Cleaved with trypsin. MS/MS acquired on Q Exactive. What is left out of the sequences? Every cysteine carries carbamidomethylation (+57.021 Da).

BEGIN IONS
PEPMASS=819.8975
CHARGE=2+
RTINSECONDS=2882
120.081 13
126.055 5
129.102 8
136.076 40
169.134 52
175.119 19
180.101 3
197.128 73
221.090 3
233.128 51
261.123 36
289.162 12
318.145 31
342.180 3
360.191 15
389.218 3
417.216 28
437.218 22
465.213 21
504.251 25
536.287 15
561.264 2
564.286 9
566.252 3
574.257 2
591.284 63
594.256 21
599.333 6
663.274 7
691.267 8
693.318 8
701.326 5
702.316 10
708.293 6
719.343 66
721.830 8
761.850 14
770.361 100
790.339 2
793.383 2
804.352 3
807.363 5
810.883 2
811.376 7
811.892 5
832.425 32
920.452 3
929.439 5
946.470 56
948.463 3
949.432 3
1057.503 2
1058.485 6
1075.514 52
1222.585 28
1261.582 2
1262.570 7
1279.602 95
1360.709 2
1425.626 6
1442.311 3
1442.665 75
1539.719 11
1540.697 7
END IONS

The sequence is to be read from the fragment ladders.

Given a precursor m/z of 819.8975 and a charge of 2+, the neutral mass equals 1637.780 Da.

y series, reading in from the C-terminus, initial value water plus a proton (19.018):
y1 175.119: +156.101 = R
y2 289.162: +114.043 = N
y4 504.251: +215.089 = a gap, perhaps N + T, or Q + S
y5 591.284: +87.033 = S
y6 719.343: +128.059 = Q
y7 832.425: +113.082 = L/I
y8 946.470: +114.045 = N
y9 1075.514: +129.044 = E
y11 1279.602: +204.088 = a gap, perhaps F + G
y12 1442.665: +163.063 = Y
y13 1539.719: +97.054 = P
Remaining mass between the last y ion and MH+: 99.07 = V

In the b series, reading runs from the N-terminus and begins at a proton (1.007):
b2 197.128: +196.121 = a gap, perhaps P + V
b3 360.191: +163.063 = Y
b4 417.216: +57.025 = G
b5 564.286: +147.070 = F
b6 693.318: +129.032 = E
b7 807.363: +114.045 = N
b8 920.452: +113.089 = L/I

Result: VPYGFENLQS<gap 215.089>NR, incomplete where a mass is shown. L stands for leucine or isoleucine, which have the same mass.

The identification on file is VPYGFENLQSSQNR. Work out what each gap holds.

215.089 = SQ (calculated 215.091)
The peptide's calculated mass is 1637.780 Da.

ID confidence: 99%
Peak assignments: 770.361 y13++; 1279.602 y11+; 1442.665 y12+; 197.128 b2+; 719.343 y6+; 591.284 y5+; 946.470 y8+; 169.134 a2+; 1075.514 y9+; 233.128 int PY-CO; 136.076 imm Y; 261.123 int PY; 832.425 y7+; 318.145 int PYG; 417.216 b4+; 504.251 y4+; 594.256 int PYGFE; 465.213 int PYGF; 175.119 y1+; 536.287 a5+; 360.191 b3+; 761.850 y13-NH3++; 120.081 imm F; 289.162 y2+; 1539.719 y13+; 702.316 y6-NH3+; 564.286 b5+; 693.318 b6+; 721.830 y12++; 1262.570 y11-NH3+; 811.376 prec-NH3++; 1058.485 y9-NH3+; 1425.626 y12-NH3+; 807.363 b7+; 929.439 y8-NH3+; 701.326 y6-H2O+; 920.452 b8+; 221.090 int YG; 389.218 a4+; 342.180 b3-H2O+; 790.339 b7-NH3+; 1261.582 y11-H2O+; 574.257 y5-NH3+; 1057.503 y9-H2O+